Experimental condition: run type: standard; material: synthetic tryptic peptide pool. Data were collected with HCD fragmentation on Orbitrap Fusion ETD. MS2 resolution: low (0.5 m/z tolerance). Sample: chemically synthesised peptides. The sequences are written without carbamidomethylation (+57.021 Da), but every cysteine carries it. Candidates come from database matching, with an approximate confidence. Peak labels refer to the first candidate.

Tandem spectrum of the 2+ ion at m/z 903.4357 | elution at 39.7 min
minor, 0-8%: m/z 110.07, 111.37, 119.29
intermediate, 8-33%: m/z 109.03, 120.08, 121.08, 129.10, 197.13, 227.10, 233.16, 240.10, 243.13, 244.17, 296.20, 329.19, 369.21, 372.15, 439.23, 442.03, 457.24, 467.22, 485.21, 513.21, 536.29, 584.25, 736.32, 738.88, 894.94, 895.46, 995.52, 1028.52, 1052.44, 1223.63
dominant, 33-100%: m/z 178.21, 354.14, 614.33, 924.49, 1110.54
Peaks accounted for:
329.19	y2
442.03	y3
924.49	y7
1052.44	y8
372.15	b3
485.21	b4
584.25	b5
240.10	b2-H2O
354.14	b3-H2O
467.22	b4-H2O
736.32	b7-H2O
457.24	a4
120.08	immonium F
Possible identities: {"EQNLVAVQCQGHIFY": "99%"}
Elemental formula: C80H120N22O24S; Share of listed intensity explained: 38%; Bond coverage: 7 of 14; Neutral mass: 1804.857 Da; Peptide ends: one end was not made by the enzyme; Order taken from the database: E1-N3, A6-V7, C9-H12, F14-Y15